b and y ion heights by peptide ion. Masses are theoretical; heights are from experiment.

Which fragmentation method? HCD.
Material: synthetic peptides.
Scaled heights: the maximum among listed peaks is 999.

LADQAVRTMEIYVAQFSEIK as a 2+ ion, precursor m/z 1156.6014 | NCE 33
147.1128 501 y1+
260.1969 755 y2+
389.2395 236 y3+
476.2715 700 y4+
499.2511 195 b5+
558.2793 522 b10++
614.8214 607 b11++
623.3399 752 y5+
696.3530 821 b12++
745.8872 416 b13++
751.3985 462 y6+
754.4206 171 b7+
781.4058 308 b14++
822.4356 591 y7+
845.4351 72 b15++
918.9693 169 b16++
921.5040 326 y8+
986.5088 200 b9+
1007.0273 999 y17++
1084.5674 343 y9+
1115.5514 870 b10+
1197.6514 101 y10+
1228.6354 853 b11+
1391.6987 609 b12+
1490.7672 661 b13+
1561.8043 453 b14+
1689.8629 233 b15+

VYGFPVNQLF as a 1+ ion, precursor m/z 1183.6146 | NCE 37
166.0863 118 y1+
263.1390 726 b2+
279.1703 45 y2+
320.1605 999 b3+
467.2289 43 b4+
521.2719 70 y4+
564.2817 94 b5+
663.3501 35 b6+
717.3930 49 y6+
905.4516 23 b8+

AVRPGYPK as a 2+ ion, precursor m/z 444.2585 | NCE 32
147.1128 129 y1+
171.1128 27 b2+
244.1656 457 y2+
322.6794 23 b6++
327.2139 117 b3+
359.2057 9 y6++
371.2057 6 b7++
407.2289 8 y3+
408.7400 5 y7++
481.2881 118 b5+
561.3031 50 y5+
644.3515 999 b6+
717.4042 52 y6+
816.4727 7 y7+

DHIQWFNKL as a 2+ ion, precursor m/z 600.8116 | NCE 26
132.1019 486 y1+
253.0931 699 b2+
260.1969 811 y2+
494.2358 555 b4+
535.2643 384 b8++
680.3151 416 b5+
827.3835 546 b6+
948.5302 999 y7+

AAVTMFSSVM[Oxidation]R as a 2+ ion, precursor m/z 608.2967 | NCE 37
143.0815 529 b2+
175.1190 349 y1+
242.1499 338 b3+
322.1544 77 y2+
343.1976 287 b4+
421.2228 87 y3+
474.2381 35 b5+
508.2548 177 y4+
595.2868 701 y5+
742.3552 999 y6+
873.3958 492 y7+
974.4434 573 y8+
1073.5118 29 y9+

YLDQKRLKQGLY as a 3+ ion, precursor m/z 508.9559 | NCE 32
182.0812 354 y1+
277.1547 80 b2+
295.1652 43 y2+
352.1867 6 y3+
392.1816 27 b3+
402.7218 7 b6++
439.2664 98 y7++
480.2453 37 y4+
523.3113 17 b8++
567.3431 250 y9++
587.3406 16 b9++
608.3402 44 y5+
615.8513 100 b10++
624.8566 999 y10++
672.3933 159 b11++
681.3986 746 y11++
721.4243 14 y6+
804.4363 6 b6+
877.5254 31 y7+
1005.6204 14 y8+

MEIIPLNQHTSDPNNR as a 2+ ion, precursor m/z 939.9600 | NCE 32
175.1190 60 y1+
261.0904 848 b2+
374.1744 564 b3+
500.2576 999 y4+
591.7659 47 y10++
648.3080 37 y11++
696.8344 568 y12++
702.3165 72 y6+
753.3764 104 y13++
803.3642 119 y7+
939.4968 441 b8+
940.4232 188 y8+
1068.4817 65 y9+
1182.5247 101 y10+
1295.6086 61 y11+
1379.6624 59 b12+
1392.6615 913 y12+
1505.7455 48 y13+

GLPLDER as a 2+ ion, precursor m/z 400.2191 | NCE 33
171.1128 101 b2+
175.1190 182 y1+
304.1616 999 y2+
315.1663 769 y5++
419.1885 463 y3+
532.2725 637 y4+
629.3253 650 y5+

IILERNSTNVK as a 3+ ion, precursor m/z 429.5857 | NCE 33
147.1128 481 y1+
227.1754 140 b2+
246.1812 158 y2+
360.2242 34 y3+
409.7276 64 y7++
474.2489 114 y8++
530.7909 999 y9++
548.3038 18 y5+
587.3329 408 y10++
662.3468 12 y6+
818.4479 20 y7+
947.4905 36 y8+
1041.5687 10 b9+
1060.5746 15 y9+

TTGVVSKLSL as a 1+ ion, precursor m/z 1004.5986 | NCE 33
203.1026 183 b2+
219.1339 30 y2+
260.1241 400 b3+
332.2180 25 y3+
359.1925 999 b4+
458.2609 305 b5+
460.3130 267 y4+
545.2930 104 b6+
547.3450 377 y5+
646.4134 112 y6+
673.3879 161 b7+
786.4720 705 b8+
802.5033 34 y8+
873.5040 209 b9+

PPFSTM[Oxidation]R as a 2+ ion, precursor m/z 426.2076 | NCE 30
175.1190 168 y1+
195.1128 79 b2+
329.1549 21 y5++
342.1812 23 b3+
377.6812 999 y6++
423.2020 38 y3+
429.2133 18 b4+
510.2341 374 y4+
657.3025 400 y5+
754.3552 678 y6+

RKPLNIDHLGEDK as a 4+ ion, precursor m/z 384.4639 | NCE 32
143.1053 22 b2++
147.1128 346 y1+
191.6317 58 b3++
248.1737 38 b4++
262.1397 739 y2+
281.1476 43 y5++
285.2033 420 b2+
305.1952 39 b5++
325.5225 139 b8+++
349.6770 120 y6++
361.7372 58 b6++
363.2172 26 b9+++
382.2244 164 b10+++
391.1823 62 y3+
407.1905 121 y7++
419.2507 468 b7++
425.2386 56 b11+++
448.2038 999 y4+
463.5809 53 b12+++
463.7325 88 y8++
487.7802 901 b8++
495.3402 155 b4+
520.7540 46 y9++
544.3222 33 b9++
561.2878 313 y5+
572.8329 43 b10++
577.2960 20 y10++
609.3831 136 b5+
637.3542 29 b11++
698.3468 106 y6+
722.4672 35 b6+
813.3737 154 y7+
837.4941 367 b7+
926.4578 24 y8+
974.5530 10 b8+
1040.5007 16 y9+

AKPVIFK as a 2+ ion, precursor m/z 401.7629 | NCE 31
147.1128 237 y1+
200.1394 255 b2+
294.1812 666 y2+
297.1921 4 b3+
302.1969 279 y5++
366.2444 30 y6++
396.2605 5 b4+
407.2653 499 y3+
506.3337 136 y4+
509.3446 5 b5+
603.3865 999 y5+
731.4814 7 y6+

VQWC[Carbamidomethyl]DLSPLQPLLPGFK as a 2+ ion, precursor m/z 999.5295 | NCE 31
147.1128 20 y1+
228.1343 295 b2+
294.1812 40 y2+
351.2027 43 y3+
414.2136 79 b3+
448.2554 999 y4+
555.3395 7 y10++
561.3395 100 y5+
674.4236 8 y6+
689.2712 35 b5+
771.4763 400 y7+
802.3552 37 b6+
885.9660 3 y15++
889.3873 44 b7+
899.5349 30 y8+
986.4400 7 b8+
1012.6190 9 y9+
1099.5240 11 b9+
1109.6718 327 y10+
1196.7037 179 y11+
1227.5826 18 b10+
1309.7878 35 y12+
1424.8148 45 y13+
1437.7195 2 b12+
1584.8455 26 y14+
1770.9247 13 y15+